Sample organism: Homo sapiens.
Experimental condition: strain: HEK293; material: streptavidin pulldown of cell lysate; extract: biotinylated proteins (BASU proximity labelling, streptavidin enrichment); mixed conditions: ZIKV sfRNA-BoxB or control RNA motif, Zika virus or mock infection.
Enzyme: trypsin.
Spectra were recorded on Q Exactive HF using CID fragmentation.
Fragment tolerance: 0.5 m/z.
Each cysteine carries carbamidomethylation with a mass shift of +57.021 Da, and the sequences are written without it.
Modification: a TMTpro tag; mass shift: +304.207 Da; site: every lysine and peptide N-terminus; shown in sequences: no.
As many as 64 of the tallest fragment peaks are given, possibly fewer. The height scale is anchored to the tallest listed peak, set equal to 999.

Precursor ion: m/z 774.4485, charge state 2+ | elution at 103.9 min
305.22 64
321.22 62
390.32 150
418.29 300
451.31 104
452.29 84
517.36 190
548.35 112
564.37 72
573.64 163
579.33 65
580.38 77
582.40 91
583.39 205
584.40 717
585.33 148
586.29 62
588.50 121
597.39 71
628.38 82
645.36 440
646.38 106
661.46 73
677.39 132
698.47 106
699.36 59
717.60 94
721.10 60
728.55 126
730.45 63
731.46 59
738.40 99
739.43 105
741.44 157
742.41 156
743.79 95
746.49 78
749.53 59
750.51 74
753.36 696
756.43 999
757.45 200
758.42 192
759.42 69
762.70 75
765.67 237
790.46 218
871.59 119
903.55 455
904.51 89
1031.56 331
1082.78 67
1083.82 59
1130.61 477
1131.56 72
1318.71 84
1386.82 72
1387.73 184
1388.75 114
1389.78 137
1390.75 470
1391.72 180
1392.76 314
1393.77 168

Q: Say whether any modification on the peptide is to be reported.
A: No, nothing to report.

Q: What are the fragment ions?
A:
y5	548.35
y6 +P	645.36
y7 +L	758.42
y8 +L	871.59
y9 +C	1031.56
y10 +V	1130.61
b1 +L	418.29
b2 +V	517.36
b3 +C	677.39
b4 +L	790.46
b5 +L	903.55
y6-NH3	628.38
y7-NH3	741.44
a1	390.32
p-H2O(2+)	765.67
y6 M+1	646.38
y7 M+1	759.42
b5 M+1	904.51
y10 M+1	1131.56

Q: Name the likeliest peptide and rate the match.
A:
- LVCLLPSSQAR, secure

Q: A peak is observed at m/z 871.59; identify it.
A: m/z 871.59 is y8: the last 8 residues (LLPSSQAR), charge 1+.

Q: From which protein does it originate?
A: Meiosis regulator and mRNA stability factor 1 (MARF1, Q9Y4F3), residues 934 to 944.

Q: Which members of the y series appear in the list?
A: y5, y6, y7, y8, y9 and y10.

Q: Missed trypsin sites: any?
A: Zero.